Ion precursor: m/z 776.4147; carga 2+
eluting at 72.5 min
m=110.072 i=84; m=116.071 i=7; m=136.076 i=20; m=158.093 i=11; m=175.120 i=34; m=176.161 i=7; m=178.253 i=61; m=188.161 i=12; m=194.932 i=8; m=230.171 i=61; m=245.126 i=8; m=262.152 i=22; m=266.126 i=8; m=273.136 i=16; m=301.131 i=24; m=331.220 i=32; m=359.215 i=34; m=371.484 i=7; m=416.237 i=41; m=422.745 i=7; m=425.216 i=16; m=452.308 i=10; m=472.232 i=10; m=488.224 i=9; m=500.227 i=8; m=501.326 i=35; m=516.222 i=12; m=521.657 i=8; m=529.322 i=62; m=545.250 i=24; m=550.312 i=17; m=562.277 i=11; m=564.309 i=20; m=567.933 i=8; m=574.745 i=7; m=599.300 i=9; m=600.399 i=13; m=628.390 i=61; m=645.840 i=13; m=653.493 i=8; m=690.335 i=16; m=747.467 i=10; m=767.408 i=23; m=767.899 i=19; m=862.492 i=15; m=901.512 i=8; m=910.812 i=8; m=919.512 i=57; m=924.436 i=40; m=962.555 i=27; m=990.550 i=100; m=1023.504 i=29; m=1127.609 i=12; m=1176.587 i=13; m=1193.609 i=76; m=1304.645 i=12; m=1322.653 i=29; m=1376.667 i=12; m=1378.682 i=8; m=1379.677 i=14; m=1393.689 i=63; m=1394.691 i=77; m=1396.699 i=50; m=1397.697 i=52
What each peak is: y1 (175.120) | y2 (262.152) | y3 (425.216) | y4 (562.277) | y6 (690.335) | y8 (924.436) | y9 (1023.504) | y11 (1193.609) | b1 (359.215) | b2 (416.237) | b3 (529.322) | b4 (628.390) | b6 (862.492) | b7 (919.512) | b8 (990.550) | b9 (1127.609) | b9(2+) (564.309) | b10(2+) (645.840) | y1-17 (158.093) | y2-17 (245.126) | y4-17 (545.250) | y11-17 (1176.587) | a1 (331.220) | a3 (501.326) | a4 (600.399) | a8 (962.555) | p-18(2+) (767.408) | p-17(2+) (767.899) | int. GAH (266.126) | int. HY-28 (273.136) | int. HY (301.131) | immonium H (110.072) | immonium Y (136.076) | tag ion (230.171)
Candidate: [TMT6plex]-EGLVFSGAHYSR
Reliability: 99%
Modifications: a TMT 6/10/11-plex tag on the N-terminus
Chemical formula: C67[13C]4H107N18[15N]O20
Theoretical neutral mass: 1550.8044 Da
Bond coverage: 10 of 11
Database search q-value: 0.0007
Protein match: Probable nitronate monooxygenase (Dhaf_3815, B8FRS1)
Species: Desulfitobacterium hafniense
Precursor neutral mass: 1550.815 Da

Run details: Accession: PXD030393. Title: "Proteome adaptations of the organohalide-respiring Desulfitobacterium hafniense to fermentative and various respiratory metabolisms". The biological source of the sample is Desulfitobacterium hafniense DCB-2. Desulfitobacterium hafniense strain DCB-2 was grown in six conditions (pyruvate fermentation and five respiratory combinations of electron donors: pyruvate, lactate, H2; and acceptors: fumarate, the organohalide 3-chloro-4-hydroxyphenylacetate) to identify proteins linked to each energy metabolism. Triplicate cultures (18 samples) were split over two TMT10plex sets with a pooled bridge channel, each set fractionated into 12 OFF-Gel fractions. Sample details: strain: DCB-2; material: cells; extract: OFF-Gel peptide fraction; fraction: 10. Enzymatic digestion was performed using trypsin. Recorded with HCD fragmentation (instrument: Orbitrap Fusion Lumos).